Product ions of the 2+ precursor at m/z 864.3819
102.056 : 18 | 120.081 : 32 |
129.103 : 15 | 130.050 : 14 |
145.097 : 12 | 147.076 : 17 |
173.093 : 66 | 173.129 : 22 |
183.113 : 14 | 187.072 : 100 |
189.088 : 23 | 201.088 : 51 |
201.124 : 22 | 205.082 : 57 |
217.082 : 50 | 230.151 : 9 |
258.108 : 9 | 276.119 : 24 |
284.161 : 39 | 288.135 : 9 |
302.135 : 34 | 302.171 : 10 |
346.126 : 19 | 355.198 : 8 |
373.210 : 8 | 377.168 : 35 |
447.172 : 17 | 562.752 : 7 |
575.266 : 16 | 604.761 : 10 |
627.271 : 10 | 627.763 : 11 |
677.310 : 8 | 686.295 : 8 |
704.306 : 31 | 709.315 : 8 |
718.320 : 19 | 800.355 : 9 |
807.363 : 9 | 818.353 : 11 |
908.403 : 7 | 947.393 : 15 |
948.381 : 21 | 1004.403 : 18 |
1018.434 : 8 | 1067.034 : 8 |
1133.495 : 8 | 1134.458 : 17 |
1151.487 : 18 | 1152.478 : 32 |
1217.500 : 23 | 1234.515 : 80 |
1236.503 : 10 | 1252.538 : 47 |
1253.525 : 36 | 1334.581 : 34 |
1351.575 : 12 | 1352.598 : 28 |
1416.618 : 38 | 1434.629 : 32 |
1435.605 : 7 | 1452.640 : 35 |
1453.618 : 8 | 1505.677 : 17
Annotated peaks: [(205.082, "y2"), (276.119, "y3"), (377.168, "y4"), (217.082, "b2"), (346.126, "b3"), (447.172, "b4"), (575.266, "b5"), (704.306, "b6"), (818.353, "b7"), (947.393, "b8"), (1004.403, "b9"), (1151.487, "b10"), (1252.538, "b11"), (1452.640, "b13"), (187.072, "y2-H2O"), (258.108, "y3-H2O"), (686.295, "b6-H2O"), (800.355, "b7-H2O"), (1134.458, "b10-NH3"), (1234.515, "b11-H2O"), (1334.581, "b12-NH3"), (1434.629, "b13-H2O"), (1435.605, "b13-NH3"), (718.320, "b13-NH3++"), (1505.677, "b14-H2O"), (189.088, "a2"), (145.097, "int TA-CO"), (173.093, "int TA"), (173.129, "int TV-CO"), (183.113, "int TV-H2O"), (201.088, "int AE"), (201.124, "int TV"), (230.151, "int TK"), (284.161, "int TVT-H2O"), (302.135, "int TAE"), (302.171, "int TVT"), (373.210, "int TVTA"), (102.056, "imm(E)"), (120.081, "imm(F)")]
Proposed sequence: SEETKENEGFTVTAEG
Estimated probability: 99%
PTMs: none
Formula: C71H110N18O32
Calculated monoisotopic mass: 1726.7534 Da
Explained intensity: 75%
Cleavages seen: 13 of 15
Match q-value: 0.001
Protein: Complement C3 (C3, P01024)
Organism: Homo sapiens
Observed mass: 1726.749 Da
Residues whose order the peaks leave open: S1-E2, E15-G16

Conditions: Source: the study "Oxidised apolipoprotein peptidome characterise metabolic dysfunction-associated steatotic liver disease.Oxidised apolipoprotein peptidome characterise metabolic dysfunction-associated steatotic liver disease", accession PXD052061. Sample origin: Homo sapiens. Which protease was used? None; the peptides were measured undigested. Data acquired on Q Exactive.